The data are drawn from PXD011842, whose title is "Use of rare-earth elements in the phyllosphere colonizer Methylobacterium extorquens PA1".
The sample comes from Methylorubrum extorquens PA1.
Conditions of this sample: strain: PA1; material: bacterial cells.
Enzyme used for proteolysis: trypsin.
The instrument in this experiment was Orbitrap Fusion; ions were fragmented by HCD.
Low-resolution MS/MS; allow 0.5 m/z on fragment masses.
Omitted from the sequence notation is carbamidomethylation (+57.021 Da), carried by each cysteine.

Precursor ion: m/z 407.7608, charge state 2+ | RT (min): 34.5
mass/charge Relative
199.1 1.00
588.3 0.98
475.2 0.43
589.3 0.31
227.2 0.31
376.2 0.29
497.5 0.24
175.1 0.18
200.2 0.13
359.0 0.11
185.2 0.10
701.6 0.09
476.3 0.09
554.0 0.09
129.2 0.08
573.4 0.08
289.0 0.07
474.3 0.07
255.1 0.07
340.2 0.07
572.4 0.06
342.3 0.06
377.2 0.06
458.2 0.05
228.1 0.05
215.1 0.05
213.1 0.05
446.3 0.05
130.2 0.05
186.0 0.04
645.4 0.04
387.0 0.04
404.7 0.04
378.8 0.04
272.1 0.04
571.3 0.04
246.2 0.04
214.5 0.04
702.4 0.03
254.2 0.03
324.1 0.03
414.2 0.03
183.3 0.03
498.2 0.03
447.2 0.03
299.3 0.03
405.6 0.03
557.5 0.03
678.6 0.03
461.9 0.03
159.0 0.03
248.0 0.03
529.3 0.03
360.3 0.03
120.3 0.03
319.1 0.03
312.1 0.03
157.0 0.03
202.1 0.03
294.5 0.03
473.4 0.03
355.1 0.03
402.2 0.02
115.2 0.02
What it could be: {"LIIVSNR": "confident"}
Elemental formula: C36H67N11O10
Calculated mass: 813.5072 Da
Precursor error: -0.2 ppm
Share of listed intensity explained: 61%
Source protein: Trehalose-6-phosphate synthase (otsA, A0A1S1P7S5)
Residues: 4-10
Species: Methylorubrum extorquens
Precursor neutral mass: 813.507 Da
Assigned peaks: a2 = 199.1, y5 = 588.3, y4 = 475.2, y5 isotope = 589.3, b2 = 227.2, y3 = 376.2, y1 = 175.1, y6 = 701.6, y4 isotope = 476.3, b3 = 340.2, y3 isotope = 377.2, y4-NH3 = 458.2, y5-NH3 = 571.3